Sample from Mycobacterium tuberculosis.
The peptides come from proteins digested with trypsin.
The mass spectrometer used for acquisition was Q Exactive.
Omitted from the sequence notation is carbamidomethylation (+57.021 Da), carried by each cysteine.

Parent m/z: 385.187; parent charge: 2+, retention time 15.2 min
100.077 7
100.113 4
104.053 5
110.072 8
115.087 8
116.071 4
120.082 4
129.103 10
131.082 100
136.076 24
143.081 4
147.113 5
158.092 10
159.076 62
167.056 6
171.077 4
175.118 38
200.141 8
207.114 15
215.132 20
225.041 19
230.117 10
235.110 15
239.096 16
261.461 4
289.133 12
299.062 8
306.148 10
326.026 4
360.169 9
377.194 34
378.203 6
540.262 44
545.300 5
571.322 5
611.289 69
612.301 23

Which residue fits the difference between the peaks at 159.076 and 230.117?
Subtraction gives 71.041, which matches the residue mass of alanine (A) (71.037).

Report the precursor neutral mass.
Applying (m/z − 1.00728) × 2 yields 768.359 Da.

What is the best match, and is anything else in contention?
SAAYAMR
Chance of being right: 95%
Close rivals: none in contention

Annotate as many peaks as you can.
imm. M at 104.05, int AA-28 at 115.09, a2 at 131.08, imm. Y at 136.08, int AA at 143.08, y1-17 at 158.09, b2 at 159.08, y1 at 175.12, b3 at 230.12, y2-17 at 289.13, y5^2 at 306.15, y3-17 at 360.17, y3 at 377.19, y4 at 540.26, y5 at 611.29